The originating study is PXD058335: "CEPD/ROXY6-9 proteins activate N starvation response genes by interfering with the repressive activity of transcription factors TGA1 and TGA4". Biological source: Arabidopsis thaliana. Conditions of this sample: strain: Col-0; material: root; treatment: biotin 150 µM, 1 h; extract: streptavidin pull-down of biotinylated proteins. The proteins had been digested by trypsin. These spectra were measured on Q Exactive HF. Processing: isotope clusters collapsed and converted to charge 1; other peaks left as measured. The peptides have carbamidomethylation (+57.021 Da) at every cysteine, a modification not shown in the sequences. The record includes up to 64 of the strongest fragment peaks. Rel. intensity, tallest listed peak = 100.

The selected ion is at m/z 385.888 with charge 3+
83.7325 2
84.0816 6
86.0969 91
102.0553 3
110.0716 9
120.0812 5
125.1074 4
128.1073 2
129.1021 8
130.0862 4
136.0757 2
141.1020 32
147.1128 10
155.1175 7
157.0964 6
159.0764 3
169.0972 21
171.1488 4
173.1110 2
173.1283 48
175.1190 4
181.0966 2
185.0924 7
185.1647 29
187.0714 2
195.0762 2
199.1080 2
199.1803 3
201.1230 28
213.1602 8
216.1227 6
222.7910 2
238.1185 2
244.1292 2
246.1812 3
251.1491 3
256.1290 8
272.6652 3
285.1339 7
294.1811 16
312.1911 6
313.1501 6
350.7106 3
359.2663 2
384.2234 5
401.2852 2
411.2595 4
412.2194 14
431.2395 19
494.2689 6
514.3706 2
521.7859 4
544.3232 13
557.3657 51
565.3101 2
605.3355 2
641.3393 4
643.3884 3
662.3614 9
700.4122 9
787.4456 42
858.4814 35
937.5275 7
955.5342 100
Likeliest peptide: LSPASGVIHFK
Match probability: 50%
Next best: ISPASGVIHFK [50%]
Mass alone cannot separate the I and L versions.
Precursor neutral mass: 1154.642 Da
Identified fragments for the leading candidate:
m/z 84.0816: immonium K-NH3
m/z 86.0969: immonium L/I
m/z 110.0716: immonium H
m/z 120.0812: immonium F
m/z 129.1021: y1-H2O
m/z 130.0862: y1-NH3
m/z 141.1020: PA-CO internal
m/z 147.1128: y1
m/z 157.0964: GV internal
m/z 159.0764: AS internal
m/z 169.0972: PA internal
m/z 173.1283: a2
m/z 185.0924: SP internal
m/z 185.1647: VI-CO internal
m/z 201.1230: b2
m/z 213.1602: VI internal
m/z 216.1227: y3^2
m/z 238.1185: SPA-H2O internal
m/z 244.1292: SGV internal
m/z 251.1491: IH internal
m/z 256.1290: SPA internal
m/z 272.6652: y4^2
m/z 285.1339: HF internal
m/z 294.1811: y2
m/z 313.1501: PASG internal
m/z 350.7106: y6^2
m/z 412.2194: PASGV internal
m/z 431.2395: y3
m/z 521.7859: y10^2
m/z 544.3232: y4
m/z 643.3884: y5
m/z 700.4122: y6
m/z 787.4456: y7
m/z 858.4814: y8
m/z 937.5275: y9-H2O
m/z 955.5342: y9